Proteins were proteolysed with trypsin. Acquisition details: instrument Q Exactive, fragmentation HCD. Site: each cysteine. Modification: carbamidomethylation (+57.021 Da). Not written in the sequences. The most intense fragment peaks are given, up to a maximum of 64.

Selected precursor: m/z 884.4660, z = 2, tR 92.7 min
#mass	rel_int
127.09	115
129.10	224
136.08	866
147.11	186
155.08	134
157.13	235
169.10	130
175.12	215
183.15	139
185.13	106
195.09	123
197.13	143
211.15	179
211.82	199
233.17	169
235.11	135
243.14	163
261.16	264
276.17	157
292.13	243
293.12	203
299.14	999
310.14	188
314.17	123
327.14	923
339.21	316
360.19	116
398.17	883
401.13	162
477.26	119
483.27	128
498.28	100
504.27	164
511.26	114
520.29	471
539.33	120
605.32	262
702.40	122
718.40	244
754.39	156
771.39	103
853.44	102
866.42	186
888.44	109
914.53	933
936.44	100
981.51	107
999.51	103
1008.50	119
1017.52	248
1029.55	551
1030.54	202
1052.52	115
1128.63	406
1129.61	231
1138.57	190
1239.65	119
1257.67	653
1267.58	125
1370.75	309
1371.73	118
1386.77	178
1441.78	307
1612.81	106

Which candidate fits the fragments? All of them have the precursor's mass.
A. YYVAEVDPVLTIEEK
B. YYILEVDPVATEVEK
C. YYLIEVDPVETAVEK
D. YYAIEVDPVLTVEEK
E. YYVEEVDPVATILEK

Candidate D.

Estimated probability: 99%
Fragment annotation: 129.10 = y(1)-H2O | 136.08 = imm(Y) | 147.11 = y(1) | 157.13 = AI-CO internal | 185.13 = AI internal | 197.13 = PV internal | 235.11 = YA internal | 243.14 = IE internal | 299.14 = a(2) | 314.17 = AIE internal | 327.14 = b(2) | 398.17 = b(3) | 504.27 = y(4) | 511.26 = b(4) | 605.32 = y(5) | 718.40 = y(6) | 914.53 = y(8) | 1029.55 = y(9) | 1128.63 = y(10) | 1239.65 = y(11)-H2O | 1257.67 = y(11) | 1370.75 = y(12) | 1441.78 = y(13)